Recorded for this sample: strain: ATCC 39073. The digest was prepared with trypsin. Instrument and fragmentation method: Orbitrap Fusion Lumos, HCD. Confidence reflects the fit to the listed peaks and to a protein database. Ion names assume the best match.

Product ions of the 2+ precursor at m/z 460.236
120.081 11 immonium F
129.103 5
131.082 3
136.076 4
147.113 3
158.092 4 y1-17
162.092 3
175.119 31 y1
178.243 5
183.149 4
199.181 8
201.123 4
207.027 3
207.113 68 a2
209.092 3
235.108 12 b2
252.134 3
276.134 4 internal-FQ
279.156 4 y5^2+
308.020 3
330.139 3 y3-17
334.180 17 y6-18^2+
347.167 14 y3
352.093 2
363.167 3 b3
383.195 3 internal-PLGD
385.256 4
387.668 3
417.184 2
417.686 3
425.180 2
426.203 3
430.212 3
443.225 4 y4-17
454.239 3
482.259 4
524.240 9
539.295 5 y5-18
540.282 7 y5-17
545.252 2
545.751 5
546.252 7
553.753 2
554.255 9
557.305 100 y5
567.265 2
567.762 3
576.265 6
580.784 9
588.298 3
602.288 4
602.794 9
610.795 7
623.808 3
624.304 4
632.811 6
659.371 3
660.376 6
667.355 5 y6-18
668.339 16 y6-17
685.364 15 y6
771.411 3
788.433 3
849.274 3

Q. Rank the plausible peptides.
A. SFQPLGDR (95%)

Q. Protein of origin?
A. Co-chaperonin GroES (groES, Q2RGL7), residues 2 to 9; number of other genes with the same peptide: 1.

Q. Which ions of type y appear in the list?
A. y1, y3, y5 and y6.

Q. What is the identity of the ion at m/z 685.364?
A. The annotation at m/z 685.364 is y6, which stands for the last 6 residues (QPLGDR), charge 1+.